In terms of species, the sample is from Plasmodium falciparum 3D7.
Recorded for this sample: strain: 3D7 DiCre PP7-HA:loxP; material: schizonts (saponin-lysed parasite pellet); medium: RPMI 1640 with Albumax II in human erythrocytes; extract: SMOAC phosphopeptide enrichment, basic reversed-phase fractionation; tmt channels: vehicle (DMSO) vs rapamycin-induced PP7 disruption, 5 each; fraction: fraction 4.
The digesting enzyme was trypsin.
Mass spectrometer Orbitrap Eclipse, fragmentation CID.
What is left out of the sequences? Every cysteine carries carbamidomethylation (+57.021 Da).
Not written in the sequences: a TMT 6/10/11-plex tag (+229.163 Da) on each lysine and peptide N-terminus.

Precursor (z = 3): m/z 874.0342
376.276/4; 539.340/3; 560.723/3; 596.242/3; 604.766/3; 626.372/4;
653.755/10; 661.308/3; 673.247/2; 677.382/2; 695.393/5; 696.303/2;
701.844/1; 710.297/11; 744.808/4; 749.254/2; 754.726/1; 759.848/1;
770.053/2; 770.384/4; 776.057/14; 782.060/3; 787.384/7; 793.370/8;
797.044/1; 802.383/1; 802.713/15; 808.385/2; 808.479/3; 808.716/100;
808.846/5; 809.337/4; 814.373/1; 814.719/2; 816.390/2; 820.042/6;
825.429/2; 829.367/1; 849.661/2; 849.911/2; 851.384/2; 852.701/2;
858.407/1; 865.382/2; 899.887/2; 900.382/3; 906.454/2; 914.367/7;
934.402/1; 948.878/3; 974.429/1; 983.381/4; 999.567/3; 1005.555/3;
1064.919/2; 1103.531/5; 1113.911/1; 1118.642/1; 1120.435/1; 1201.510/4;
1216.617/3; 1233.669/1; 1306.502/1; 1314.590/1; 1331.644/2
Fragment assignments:
ion	m/z
y1	376.28
y2	539.34
y3	626.37
y4	793.37
y5	906.45
y7	1201.51
y8	1314.59
y13^2	974.43
b3	673.25
b5	983.38
b6	1120.44
b6^2	560.72
b7^2	596.24
b8	1306.50
b8^2	653.76
b9^2	710.30
b12^2	914.37
y4-H3PO4	695.39
y5-H3PO4	808.48
y7-H3PO4	1103.53
y8-H3PO4	1216.62
y9-H3PO4	1331.64
y10-H3PO4^2	701.84
b8-H3PO4^2	604.77
b9-H3PO4^2	661.31
b10-H3PO4^2	744.81
b12-H3PO4^2	865.38
b13-H3PO4^2	948.88
b15-H2O^2	1113.91
prec-CH4SO^3	852.70
Sequence: S[Phospho]M[Oxidation]EYFHADIS[Phospho]QIS[Phospho]SYK
Estimated confidence: probable, 95%
Error: -0.2 ppm; Share of listed intensity explained: 34%; Source protein: Major facilitator superfamily domain-containing protein, putative (PF3D7_1203400, Q8I611); Position in protein: 720-735; Organism: Plasmodium falciparum; Observed mass: 2619.081 Da